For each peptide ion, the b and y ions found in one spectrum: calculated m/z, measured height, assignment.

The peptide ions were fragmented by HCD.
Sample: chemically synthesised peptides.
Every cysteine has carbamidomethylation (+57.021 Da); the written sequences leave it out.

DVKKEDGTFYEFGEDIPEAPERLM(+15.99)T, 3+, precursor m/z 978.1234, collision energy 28
215.103 4 b2
343.198 2 b3
530.261 43 y9++
586.803 3 y10++
592.285 2 b10++
600.335 4 b5
656.806 5 b11++
715.362 6 b6
730.341 7 b12++
758.851 2 b13++
762.381 28 y6
823.373 8 b14++
833.419 15 y7
873.431 5 b8
880.886 53 b15++
937.428 13 b16++
962.461 9 y8
1020.500 4 b9
1059.514 100 y9
1085.994 3 b19++
1172.598 6 y10
1183.563 4 b10
1287.625 4 y11
1312.606 5 b11

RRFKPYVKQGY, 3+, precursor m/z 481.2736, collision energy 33
157.108 2 b2++
182.081 37 y1
239.103 28 y2
294.690 9 b4++
367.161 7 y3
424.748 17 b6++
427.724 4 y7++
460.278 48 b3
474.282 48 b7++
495.256 4 y4
538.330 100 b8++
588.373 7 b4
602.359 35 b9++
630.870 13 b10++
757.388 2 y6
854.441 2 y7
947.557 4 b7

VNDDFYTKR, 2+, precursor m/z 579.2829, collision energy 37
175.119 64 y1
214.119 26 b2
284.166 2 y4++
303.214 15 y2
329.146 8 b3
357.700 11 y5++
404.262 42 y3
415.214 11 y6++
444.173 5 b4
472.727 10 y7++
529.749 16 y8++
567.325 72 y4
714.393 100 y5
829.420 65 y6
944.447 78 y7
1058.490 52 y8

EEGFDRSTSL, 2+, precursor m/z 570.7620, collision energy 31
132.102 31 y1
219.134 38 y2
259.092 12 b2
563.315 13 y5
678.342 43 y6
825.410 14 y7
882.432 100 y8
922.390 10 b8
1009.422 6 b9
1011.474 5 y9

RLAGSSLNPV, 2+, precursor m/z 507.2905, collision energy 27
215.139 100 y2
329.182 4 y3
400.225 2 b8++
448.751 2 b9++
485.283 2 b5
572.315 8 b6
685.399 16 b7
799.442 82 b8

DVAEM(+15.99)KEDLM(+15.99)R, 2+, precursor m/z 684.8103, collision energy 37
175.119 23 y1
215.103 100 b2
286.140 47 b3
322.154 4 y2
404.205 7 y6++
415.182 16 b4
435.238 20 y3
477.723 11 y7++
542.244 1 y8++
550.265 18 y4
577.763 10 y9++
627.297 3 y10++
679.308 34 y5
807.403 20 y6
934.382 4 b8
954.438 6 y7
1083.481 4 y8
1154.518 3 y9

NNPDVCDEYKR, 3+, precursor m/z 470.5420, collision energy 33
175.119 30 y1
229.093 28 b2
233.642 15 y3++
298.164 5 y4++
303.214 12 y2
355.677 4 y5++
435.692 41 y6++
466.277 25 y3
485.227 42 y7++
542.740 48 y8++
591.266 100 y9++
595.320 30 y4
710.347 34 y5
870.377 65 y6
969.446 33 y7
1084.473 34 y8

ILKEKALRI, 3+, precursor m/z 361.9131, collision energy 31
227.175 2 b2
288.203 11 y2
300.713 1 y5++
401.287 15 y3
429.282 60 y7++
472.324 40 y4
476.819 2 b8++
484.313 1 b4
485.824 33 y8++
600.419 50 y5
729.462 100 y6
857.557 9 y7

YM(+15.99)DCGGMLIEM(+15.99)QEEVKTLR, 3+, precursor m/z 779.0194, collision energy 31
175.119 60 y1
288.203 17 y2
311.106 70 b2
389.251 63 y3
426.133 37 b3
501.783 10 y8++
517.346 53 y4
575.300 33 y9++
616.414 37 y5
639.822 43 y10++
696.364 47 y11++
700.207 10 b6
745.457 43 y6
752.906 57 y12++
818.426 20 y13++
831.247 20 b7
846.937 20 y14++
874.499 63 y7
875.447 73 y15++
944.331 23 b8
955.463 50 y16++
1002.558 53 y8
1012.976 100 y17++
1149.593 33 y9
1278.636 73 y10
1391.720 40 y11

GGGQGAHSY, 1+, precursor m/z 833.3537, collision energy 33
172.072 5 b3
357.152 7 b5
406.172 99 y3
428.189 9 b6
477.209 14 y4
534.231 20 y5
565.248 100 b7
652.280 63 b8
719.311 11 y7